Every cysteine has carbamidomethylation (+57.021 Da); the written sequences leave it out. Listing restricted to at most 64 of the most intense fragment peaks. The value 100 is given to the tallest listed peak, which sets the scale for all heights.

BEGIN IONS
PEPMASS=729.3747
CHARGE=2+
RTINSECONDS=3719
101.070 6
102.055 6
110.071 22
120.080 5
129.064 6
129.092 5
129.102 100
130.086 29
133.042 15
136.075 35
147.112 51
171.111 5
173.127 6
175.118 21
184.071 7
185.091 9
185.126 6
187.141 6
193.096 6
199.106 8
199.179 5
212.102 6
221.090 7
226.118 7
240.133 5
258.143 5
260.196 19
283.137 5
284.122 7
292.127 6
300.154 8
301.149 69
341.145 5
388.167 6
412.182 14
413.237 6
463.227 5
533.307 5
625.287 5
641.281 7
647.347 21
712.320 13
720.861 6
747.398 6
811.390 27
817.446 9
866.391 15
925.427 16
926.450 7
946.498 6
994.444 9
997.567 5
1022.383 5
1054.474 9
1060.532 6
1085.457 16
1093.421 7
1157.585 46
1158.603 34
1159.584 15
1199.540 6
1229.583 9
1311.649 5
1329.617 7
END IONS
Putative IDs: {"KGDPNEAVNCLLK": "firm, 99%"}
Modifications: only the fixed ones; Formula: C61H104N18O21S; Mass error: +0.3 ppm; Explained intensity: 63%; Cleavages seen: 11 of 12; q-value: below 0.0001
What each peak is:
  102.055 imm E
  129.102 y1-H2O
  130.086 y1-NH3
  133.042 imm C(cam)
  147.112 y1
  171.111 internal AV
  212.102 internal PN
  260.196 y2
  283.137 b3-H2O
  284.122 b3-NH3
  300.154 internal EAV
  301.149 b3
  341.145 internal PNE
  412.182 internal PNEA
  463.227 b9 2+
  533.307 y4
  625.287 internal PNEAVN
  641.281 b6
  647.347 y5
  712.320 b7
  720.861 p-NH3 2+
  811.390 b8
  817.446 y7
  925.427 b9
  946.498 y8
  1060.532 y9
  1085.457 b10
  1157.585 y10
  1311.649 b12
  1329.617 y12

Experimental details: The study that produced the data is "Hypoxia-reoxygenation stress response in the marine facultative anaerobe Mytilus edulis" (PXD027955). The sample originates from Mytilus edulis. The sample: material: digestive gland mitochondria; extract: phosphoprotein enrichment; treatment: normoxic control. Cleavage enzyme: trypsin. What were the spectra measured on? Q Exactive.